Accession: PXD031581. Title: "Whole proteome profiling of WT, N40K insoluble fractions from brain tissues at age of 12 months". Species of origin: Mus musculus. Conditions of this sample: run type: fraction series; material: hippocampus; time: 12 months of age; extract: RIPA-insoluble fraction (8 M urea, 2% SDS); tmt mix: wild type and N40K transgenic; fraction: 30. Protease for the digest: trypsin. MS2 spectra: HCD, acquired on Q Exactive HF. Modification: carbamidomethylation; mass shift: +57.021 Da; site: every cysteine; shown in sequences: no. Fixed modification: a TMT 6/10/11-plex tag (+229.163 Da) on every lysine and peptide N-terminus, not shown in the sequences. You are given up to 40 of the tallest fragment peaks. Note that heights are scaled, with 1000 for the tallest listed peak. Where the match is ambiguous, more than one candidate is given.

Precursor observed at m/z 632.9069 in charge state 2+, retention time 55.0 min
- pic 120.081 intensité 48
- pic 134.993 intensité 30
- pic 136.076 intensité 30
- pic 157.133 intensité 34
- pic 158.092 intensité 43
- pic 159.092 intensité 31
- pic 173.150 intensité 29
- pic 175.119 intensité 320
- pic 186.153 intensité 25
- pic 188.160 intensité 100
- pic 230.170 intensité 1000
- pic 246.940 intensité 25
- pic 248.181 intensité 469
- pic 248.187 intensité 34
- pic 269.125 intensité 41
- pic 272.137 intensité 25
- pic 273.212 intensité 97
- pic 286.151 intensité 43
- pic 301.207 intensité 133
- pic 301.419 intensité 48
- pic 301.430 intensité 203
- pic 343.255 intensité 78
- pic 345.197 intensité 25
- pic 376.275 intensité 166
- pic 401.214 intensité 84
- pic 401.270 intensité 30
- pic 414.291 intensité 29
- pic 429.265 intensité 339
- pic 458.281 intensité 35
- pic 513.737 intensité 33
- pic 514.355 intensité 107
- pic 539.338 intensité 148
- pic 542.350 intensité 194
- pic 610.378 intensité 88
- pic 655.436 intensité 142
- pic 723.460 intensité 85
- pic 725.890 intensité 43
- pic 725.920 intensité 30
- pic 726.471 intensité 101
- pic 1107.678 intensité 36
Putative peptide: AQILAYK (0.99)
Formula: C54[13C]8H103N11[15N]2O14; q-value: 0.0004; Protein: SWI/SNF-related matrix-associated actin-dependent regulator of chromatin subfamily A member 2 (Smarca2, Q6DIC0); Location: 178-184; Order not shown by the fragments: none
Identified fragments: immonium Y (136.076), intact tag (230.170), a1 (273.212), b1 (301.207), y1 (376.275), a2 (401.270), b2 (429.265), a3 (514.355), y2 (539.338), b3 (542.350), y3 (610.378), b4 (655.436), y4 (723.460), b5 (726.471)